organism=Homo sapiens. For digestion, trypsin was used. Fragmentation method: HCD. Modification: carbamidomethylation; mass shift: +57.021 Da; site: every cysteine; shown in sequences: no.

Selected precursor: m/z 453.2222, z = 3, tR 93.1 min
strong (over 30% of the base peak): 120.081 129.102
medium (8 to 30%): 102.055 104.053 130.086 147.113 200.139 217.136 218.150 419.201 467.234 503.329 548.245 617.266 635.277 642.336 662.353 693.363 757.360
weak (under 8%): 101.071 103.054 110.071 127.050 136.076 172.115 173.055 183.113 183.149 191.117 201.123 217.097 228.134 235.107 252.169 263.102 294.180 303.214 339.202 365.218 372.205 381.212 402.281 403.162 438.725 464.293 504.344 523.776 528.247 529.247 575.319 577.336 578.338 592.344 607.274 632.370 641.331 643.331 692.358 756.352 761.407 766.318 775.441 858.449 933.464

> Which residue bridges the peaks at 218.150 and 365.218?
The difference is 147.068, which corresponds to phenylalanine (F), residue mass 147.068.

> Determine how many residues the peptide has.
Number of residues: 11.

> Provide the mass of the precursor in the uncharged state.
1356.645 Da, obtained as 3 × (m/z − 1.00728).

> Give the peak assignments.
y1 +K	147.113
y2 +A	218.150
y3 +F	365.218
y3²⁺	183.113
y5 +QV	592.344
b3 +RFD	419.201
b4 +E	548.245
b5 +S	635.277
b6 +M	766.318
y1-H2O	129.102
y1-NH3	130.086
y2-H2O	200.139
y2-NH3	201.123
y5-NH3	575.319
b5-H2O	617.266
int. QV	228.134
int. FD-CO	235.107
int. FD	263.102
immonium Q	101.071
immonium E	102.055
immonium M	104.053
immonium F	120.081

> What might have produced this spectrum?
RFDESMQVFAK
Reliability: very high, 99%

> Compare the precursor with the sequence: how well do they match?
Calculated m/z: 453.2238; error: -3.6 ppm.